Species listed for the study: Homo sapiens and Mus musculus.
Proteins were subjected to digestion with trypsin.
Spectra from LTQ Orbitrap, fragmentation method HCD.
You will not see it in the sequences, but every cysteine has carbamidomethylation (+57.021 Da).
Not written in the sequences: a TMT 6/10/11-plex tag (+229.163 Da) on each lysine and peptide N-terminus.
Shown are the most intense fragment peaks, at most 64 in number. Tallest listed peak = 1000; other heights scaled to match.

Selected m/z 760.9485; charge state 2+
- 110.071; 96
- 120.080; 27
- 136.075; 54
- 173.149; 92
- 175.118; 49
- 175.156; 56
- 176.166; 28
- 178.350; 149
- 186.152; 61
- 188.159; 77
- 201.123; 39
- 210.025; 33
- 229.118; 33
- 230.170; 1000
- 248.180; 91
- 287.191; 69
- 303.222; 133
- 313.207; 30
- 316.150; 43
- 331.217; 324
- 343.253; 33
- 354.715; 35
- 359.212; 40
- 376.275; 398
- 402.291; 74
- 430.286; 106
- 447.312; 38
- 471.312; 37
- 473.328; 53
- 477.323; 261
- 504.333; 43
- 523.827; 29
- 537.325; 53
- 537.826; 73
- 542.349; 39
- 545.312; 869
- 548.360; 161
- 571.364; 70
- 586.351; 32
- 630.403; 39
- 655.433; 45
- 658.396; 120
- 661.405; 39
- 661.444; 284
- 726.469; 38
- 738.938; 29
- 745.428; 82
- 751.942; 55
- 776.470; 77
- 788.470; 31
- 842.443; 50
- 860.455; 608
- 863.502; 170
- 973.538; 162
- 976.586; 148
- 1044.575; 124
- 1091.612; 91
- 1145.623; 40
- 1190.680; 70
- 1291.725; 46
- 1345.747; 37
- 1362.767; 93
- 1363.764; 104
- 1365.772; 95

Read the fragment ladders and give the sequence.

The precursor m/z of 760.9485 at charge 2+ translates to a neutral mass of 1519.882 Da.

Series: y; read from: C-terminus; start: water plus a proton (19.018):
y1 376.275: +357.257 = K(+229.16)
y2 477.323: +101.048 = T
y3 548.360: +71.037 = A
y4 661.444: +113.084 = L/I
y5 776.470: +115.026 = D
y6 863.502: +87.032 = S
y7 976.586: +113.084 = L/I
y8 1091.612: +115.026 = D
y9 1190.680: +99.068 = V
Gap between the last y ion and the whole peptide (MH+): 330.21 = T with the terminal +229.16

Reading from the N-terminal end, the b series starts at a proton (1.007):
b1 331.217: +330.210 = T with the terminal +229.16
b2 430.286: +99.069 = V
b3 545.312: +115.026 = D
b4 658.396: +113.084 = L/I
b5 745.428: +87.032 = S
b6 860.455: +115.027 = D
b7 973.538: +113.083 = L/I
b8 1044.575: +71.037 = A
b9 1145.623: +101.048 = T
Going from the last b ion to the whole peptide (MH+ minus water): 357.26 = K(+229.16)

TVDISDLATK, calculated mass 1519.886 Da, is the peptide that was matched. The masses do not tell L from I, so that choice is not read from the ladders.

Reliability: 99%
Assignments: 201.123 -> internal IS | 229.118 -> internal DI | 230.170 -> cleaved tag | 303.222 -> a1+ | 316.150 -> internal DIS | 331.217 -> b1+ | 376.275 -> y1+ | 402.291 -> a2+ | 430.286 -> b2+ | 477.323 -> y2+ | 545.312 -> b3+ | 548.360 -> y3+ | 630.403 -> a4+ | 658.396 -> b4+ | 661.444 -> y4+ | 745.428 -> b5+ | 751.942 -> precursor-H2O++ | 776.470 -> y5+ | 842.443 -> b6-H2O+ | 860.455 -> b6+ | 863.502 -> y6+ | 973.538 -> b7+ | 976.586 -> y7+ | 1044.575 -> b8+ | 1091.612 -> y8+ | 1145.623 -> b9+ | 1190.680 -> y9+